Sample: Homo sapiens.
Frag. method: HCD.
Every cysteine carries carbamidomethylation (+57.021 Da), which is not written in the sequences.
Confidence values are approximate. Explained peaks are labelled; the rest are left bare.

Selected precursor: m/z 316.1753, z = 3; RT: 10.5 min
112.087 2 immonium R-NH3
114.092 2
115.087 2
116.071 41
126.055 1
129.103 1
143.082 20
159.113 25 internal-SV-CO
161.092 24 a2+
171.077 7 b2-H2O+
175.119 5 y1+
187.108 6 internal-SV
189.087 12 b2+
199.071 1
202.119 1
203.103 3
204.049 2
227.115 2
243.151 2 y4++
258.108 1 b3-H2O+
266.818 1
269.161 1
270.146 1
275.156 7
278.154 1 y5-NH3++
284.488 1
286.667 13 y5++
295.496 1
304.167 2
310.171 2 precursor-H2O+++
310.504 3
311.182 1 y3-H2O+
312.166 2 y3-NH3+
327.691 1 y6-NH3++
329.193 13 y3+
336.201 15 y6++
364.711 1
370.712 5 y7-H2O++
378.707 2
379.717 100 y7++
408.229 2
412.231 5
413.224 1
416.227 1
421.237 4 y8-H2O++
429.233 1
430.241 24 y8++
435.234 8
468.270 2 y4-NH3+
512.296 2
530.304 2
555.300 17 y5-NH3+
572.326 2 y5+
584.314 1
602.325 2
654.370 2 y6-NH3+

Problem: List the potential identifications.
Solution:
1. STSVSRPGR | confident, 99%

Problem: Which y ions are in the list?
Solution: y1, y3, y4, y5, y6, y7 and y8.

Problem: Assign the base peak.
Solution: m/z 379.717 is y7++: the last 7 residues (SVSRPGR), charge 2+.

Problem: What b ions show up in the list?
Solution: b2.